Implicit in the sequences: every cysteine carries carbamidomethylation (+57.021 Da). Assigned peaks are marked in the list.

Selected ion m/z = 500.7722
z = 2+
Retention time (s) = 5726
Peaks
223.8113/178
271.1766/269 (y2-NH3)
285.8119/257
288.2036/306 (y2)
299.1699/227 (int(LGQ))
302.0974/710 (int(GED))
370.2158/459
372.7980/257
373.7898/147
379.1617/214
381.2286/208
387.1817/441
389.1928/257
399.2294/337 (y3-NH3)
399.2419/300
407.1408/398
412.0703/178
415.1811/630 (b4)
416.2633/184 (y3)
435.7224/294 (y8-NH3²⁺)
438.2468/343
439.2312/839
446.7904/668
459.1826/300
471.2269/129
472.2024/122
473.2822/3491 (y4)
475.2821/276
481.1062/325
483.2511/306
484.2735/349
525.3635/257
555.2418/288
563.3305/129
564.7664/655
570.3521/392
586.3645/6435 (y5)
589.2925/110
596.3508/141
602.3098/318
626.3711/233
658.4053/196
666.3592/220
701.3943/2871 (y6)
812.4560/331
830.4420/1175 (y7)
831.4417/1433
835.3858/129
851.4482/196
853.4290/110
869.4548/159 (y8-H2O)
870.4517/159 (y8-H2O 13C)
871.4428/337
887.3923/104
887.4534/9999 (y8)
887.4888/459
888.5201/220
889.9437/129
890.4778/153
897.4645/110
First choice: LGEDLGQLR (prob. 99%)
Elemental formula: C42H73N13O15
Precursor neutral mass: 999.530 Da
Order not fixed by the main ion series: L8-R9

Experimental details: Digestion was done with trypsin. Mass spectrometer: timsTOF Pro.